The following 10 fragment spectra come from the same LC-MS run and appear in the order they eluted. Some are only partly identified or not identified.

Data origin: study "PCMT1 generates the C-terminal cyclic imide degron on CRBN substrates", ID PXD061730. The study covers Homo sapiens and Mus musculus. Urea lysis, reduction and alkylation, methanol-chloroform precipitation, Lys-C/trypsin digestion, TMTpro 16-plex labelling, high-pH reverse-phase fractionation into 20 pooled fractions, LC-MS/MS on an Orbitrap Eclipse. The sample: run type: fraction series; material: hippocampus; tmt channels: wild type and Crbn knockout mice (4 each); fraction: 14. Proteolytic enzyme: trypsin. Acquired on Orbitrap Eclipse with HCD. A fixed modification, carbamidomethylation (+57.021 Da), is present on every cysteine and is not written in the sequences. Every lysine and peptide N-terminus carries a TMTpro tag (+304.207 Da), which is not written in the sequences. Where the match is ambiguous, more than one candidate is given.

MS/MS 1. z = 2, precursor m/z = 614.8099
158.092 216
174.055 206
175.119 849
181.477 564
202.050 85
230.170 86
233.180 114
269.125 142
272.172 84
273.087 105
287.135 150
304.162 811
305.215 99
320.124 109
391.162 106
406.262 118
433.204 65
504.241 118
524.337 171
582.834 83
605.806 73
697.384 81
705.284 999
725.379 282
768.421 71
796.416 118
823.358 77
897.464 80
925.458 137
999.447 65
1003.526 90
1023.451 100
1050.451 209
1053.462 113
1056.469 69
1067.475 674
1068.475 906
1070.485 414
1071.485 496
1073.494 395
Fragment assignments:
ion	m/z
y1 +R	175.119
y2 +E	304.162
y3 +E	433.204
y4 +A	504.241
y6 +TW(diox)	823.358
b1 +T	406.262
b3 +TW(diox)	725.379
b4 +A	796.416
b5 +E	925.458
y1-NH3	158.092
y2-NH3	287.135
y5-NH3	705.284
a3	697.384
a4	768.421
a5	897.464
p-H2O^2	605.806
internal TW(diox)	320.124
internal TW(diox)A	391.162
tag ion	305.215
Putative peptide: TTW(diox)AEER (90%)

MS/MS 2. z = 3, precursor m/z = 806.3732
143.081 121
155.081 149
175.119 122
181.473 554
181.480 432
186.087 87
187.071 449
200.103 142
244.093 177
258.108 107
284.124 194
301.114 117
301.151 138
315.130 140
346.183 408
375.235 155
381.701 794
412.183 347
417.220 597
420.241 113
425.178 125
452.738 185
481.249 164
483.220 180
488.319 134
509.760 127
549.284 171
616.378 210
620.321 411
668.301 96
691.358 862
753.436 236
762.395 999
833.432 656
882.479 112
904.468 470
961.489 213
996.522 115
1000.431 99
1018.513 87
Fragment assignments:
ion	m/z
y12	1000.431
b1 +D	420.241
b2 +E	549.284
b3 +A	620.321
b4 +A	691.358
b5 +A	762.395
b6 +A	833.432
b7 +A	904.468
b8 +G	961.489
b9 +G	1018.513
y2-H2O	187.071
y3-H2O	258.108
y4-H2O	315.130
internal AA	143.081
internal PG	155.081
internal AGG	186.087
internal QA	200.103
internal GGE	244.093
internal PGE	284.124
internal GGEG	301.114
internal PGEQ	412.183
internal PGEQA	483.220
Putative peptide: DEAAAAAGGEGAAAPGEQAGGAGAEG (90%)

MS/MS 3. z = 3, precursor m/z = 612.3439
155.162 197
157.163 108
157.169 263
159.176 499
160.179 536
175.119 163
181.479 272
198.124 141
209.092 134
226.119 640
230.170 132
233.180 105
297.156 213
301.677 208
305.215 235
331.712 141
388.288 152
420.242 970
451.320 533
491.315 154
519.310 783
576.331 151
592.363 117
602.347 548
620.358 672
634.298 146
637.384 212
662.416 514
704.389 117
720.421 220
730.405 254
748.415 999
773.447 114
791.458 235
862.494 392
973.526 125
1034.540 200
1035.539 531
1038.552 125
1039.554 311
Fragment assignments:
ion	m/z
y1 +K	451.320
y4 +GT(-h2o)A	662.416
y4^2	331.712
y5 +E	791.458
y6 +A	862.494
b1 +D	420.242
b2 +V	519.310
b3 +T	620.358
b4 +Q	748.415
b6 +PQ	973.526
y5-H2O	773.447
b3-H2O	602.347
b4-H2O	730.405
a2	491.315
a3	592.363
a4	720.421
internal QP-CO	198.124
internal QP	226.119
internal PQA	297.156
tag ion	305.215
Putative peptide: DVTQPQAEGT(-h2o)AK (85%)

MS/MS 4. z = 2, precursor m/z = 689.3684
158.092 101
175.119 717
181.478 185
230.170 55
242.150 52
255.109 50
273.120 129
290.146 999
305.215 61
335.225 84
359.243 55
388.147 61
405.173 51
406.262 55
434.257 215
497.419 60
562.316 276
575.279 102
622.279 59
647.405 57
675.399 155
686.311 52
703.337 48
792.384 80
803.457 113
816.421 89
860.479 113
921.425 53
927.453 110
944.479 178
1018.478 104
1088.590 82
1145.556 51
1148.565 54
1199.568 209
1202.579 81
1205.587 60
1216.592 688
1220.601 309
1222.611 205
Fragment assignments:
ion	m/z
y1 +R	175.119
y2 +D	290.146
y3 +N(deam)	405.173
y5 +GL	575.279
y6 +Q	703.337
y7 +L	816.421
y8 +Q	944.479
b1 +E	434.257
b2 +Q	562.316
b3 +L	675.399
b4 +Q	803.457
b5 +G	860.479
b7 +LN(deam)	1088.590
y1-NH3	158.092
y2-NH3	273.120
y3-NH3	388.147
y6-NH3	686.311
y8-NH3	927.453
a1	406.262
a3	647.405
internal QL	242.150
tag ion	305.215
Putative peptide: EQLQGLN(deam)DR (99%)

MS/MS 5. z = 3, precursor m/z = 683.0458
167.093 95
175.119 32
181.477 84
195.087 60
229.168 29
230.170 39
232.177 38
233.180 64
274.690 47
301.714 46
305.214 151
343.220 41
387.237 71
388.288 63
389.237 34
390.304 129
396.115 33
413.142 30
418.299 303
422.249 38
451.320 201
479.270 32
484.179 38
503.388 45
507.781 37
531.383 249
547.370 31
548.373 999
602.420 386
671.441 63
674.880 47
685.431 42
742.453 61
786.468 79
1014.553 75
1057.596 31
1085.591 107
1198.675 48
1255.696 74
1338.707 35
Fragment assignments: no assignments
Putative peptide: unassigned

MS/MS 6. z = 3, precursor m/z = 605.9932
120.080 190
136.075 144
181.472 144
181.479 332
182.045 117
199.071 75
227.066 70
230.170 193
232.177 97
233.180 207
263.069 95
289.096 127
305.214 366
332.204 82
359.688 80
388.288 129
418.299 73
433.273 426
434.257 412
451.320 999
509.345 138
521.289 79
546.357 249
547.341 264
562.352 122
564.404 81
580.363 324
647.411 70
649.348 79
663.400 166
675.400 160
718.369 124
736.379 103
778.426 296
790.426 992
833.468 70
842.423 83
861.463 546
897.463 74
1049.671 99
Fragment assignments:
ion	m/z
y1 +K	451.320
y2 +E	580.363
y4 +DM(ox)	842.423
b1 +Q(deam)	434.257
b2 +I	547.341
b3 +Q	675.400
b4 +D	790.426
b5 +A	861.463
y2-H2O	562.352
y3-CH4SO	663.400
y4-CH4SO	778.426
a3	647.411
a5	833.468
internal DM(ox)	263.069
tag ion	305.214
Putative peptide: Q(deam)IQDAIDM(ox)EK (60%); else QIQ(deam)DAIDM(ox)EK (35%)
Positional isomers that this scan does not fully resolve.

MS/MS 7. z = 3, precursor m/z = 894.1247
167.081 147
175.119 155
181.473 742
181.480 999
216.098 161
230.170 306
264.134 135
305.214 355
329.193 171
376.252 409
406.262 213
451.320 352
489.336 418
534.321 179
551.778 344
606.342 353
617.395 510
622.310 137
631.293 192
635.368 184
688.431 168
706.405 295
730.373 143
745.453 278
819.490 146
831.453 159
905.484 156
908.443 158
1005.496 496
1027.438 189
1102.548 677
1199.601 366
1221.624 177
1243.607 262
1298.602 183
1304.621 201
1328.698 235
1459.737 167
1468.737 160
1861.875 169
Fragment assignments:
ion	m/z
y1 +K	451.320
y9	1328.698
y10 +M	1459.737
y10^2	730.373
y14	1861.875
b1 +T	406.262
b2 +Q	534.321
b3 +T	635.368
b4 +A	706.405
b5 +I	819.490
b9	1221.624
tag ion	305.214
Putative peptide: TQTAIASEDMPNTLTEAEK and a sodium ion in place of a proton (+21.982 Da), position not fixed by the fragments (40%)

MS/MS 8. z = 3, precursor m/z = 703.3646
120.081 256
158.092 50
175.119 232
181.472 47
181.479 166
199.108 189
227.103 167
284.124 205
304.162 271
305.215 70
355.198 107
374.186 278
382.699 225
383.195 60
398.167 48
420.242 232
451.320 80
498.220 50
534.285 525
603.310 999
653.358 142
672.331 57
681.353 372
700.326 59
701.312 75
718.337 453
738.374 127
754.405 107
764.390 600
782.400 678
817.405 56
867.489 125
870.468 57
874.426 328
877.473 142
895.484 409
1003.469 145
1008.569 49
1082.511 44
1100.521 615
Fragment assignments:
ion	m/z
y1 +R	175.119
y2 +E	304.162
y5 +GIE	603.310
y6 +N(deam)	718.337
y7 +V	817.405
y8 +G	874.426
y9 +E	1003.469
y10 +P	1100.521
b1 +D	420.242
b2 +N	534.285
b3 +F	681.353
b4 +T	782.400
b5 +L	895.484
b6 +I	1008.569
y1-NH3	158.092
y6-H2O	700.326
y6-NH3	701.312
y10-H2O	1082.511
b4-H2O	764.390
b5-H2O	877.473
a3	653.358
a4	754.405
a5	867.489
internal PE-CO	199.108
internal PE	227.103
internal PEG	284.124
internal PEGV	383.195
internal PEGVN(deam)	498.220
immonium F	120.081
tag ion	305.215
Putative peptide: DNFTLIPEGVN(deam)GIEER (99%)

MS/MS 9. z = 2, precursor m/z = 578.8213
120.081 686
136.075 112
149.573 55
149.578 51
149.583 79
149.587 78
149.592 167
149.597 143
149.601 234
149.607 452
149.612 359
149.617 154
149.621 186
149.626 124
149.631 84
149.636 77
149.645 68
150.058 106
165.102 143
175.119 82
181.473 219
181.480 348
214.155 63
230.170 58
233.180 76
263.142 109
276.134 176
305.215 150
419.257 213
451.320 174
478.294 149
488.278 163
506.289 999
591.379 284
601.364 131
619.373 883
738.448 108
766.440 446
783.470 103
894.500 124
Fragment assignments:
ion	m/z
y1 +M	150.058
y2 +L	263.142
b1 +N	419.257
b2 +S	506.289
b3 +I	619.373
b4 +F	766.440
b5 +Q	894.500
b2-H2O	488.278
b3-H2O	601.364
a2	478.294
a3	591.379
a4	738.448
internal FQ	276.134
immonium F	120.081
tag ion	305.215
Putative peptide: NSIFQLM (99%)

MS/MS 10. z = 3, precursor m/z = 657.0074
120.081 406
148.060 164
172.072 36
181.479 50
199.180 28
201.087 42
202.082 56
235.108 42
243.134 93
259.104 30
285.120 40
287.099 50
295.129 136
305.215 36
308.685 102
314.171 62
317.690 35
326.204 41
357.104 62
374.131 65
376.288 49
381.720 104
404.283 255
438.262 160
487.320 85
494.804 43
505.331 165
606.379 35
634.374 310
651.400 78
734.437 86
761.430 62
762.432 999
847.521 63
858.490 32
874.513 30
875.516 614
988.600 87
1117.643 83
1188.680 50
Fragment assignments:
ion	m/z
y1 +E	148.060
y2 +F	295.129
b1 +V	404.283
b2 +T	505.331
b3 +E	634.374
b4 +Q	762.432
b5 +L	875.516
b6 +I	988.600
b7 +E	1117.643
b8 +A	1188.680
b2-H2O	487.320
b5-NH3	858.490
a1	376.288
a3	606.379
a4	734.437
a5	847.521
internal NG	172.072
internal EA	201.087
internal SN	202.082
internal IE	243.134
internal SNG	259.104
internal NGD	287.099
internal IEA	314.171
internal SNGD	374.131
immonium F	120.081
tag ion	305.215
Putative peptide: VTEQLIEAISNGDFE (99%)